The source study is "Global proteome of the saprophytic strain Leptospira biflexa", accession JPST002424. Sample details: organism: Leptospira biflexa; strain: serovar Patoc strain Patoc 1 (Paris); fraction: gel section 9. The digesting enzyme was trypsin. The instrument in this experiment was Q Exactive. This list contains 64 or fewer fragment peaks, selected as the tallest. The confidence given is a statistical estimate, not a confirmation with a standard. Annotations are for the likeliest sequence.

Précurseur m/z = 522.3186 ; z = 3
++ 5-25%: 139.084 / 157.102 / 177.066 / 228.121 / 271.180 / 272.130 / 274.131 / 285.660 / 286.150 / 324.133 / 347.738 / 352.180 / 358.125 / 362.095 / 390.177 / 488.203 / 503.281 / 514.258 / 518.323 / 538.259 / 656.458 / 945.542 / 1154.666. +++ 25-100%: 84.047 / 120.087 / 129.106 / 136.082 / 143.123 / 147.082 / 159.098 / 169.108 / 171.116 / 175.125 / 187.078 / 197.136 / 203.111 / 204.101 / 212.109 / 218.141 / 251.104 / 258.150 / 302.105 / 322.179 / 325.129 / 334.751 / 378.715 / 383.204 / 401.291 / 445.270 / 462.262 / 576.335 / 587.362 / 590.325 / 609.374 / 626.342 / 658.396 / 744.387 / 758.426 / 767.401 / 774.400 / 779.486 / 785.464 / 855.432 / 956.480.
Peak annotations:
  84.047 E-H2O immonium
  143.123 a2+
  171.116 b2+
  175.125 y1+
  271.180 y2-NH3+
  401.291 y3+
  445.270 b9-H2O++
  587.362 y5+
  658.396 y6+
  779.486 b8+
ID: IGIKPNVGQAGEIIR
Reliability: strong, 90%
Elemental formula: C69H121N21O20
Backbone bonds with an ion: 6 of 14
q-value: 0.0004
Measured neutral mass: 1563.934 Da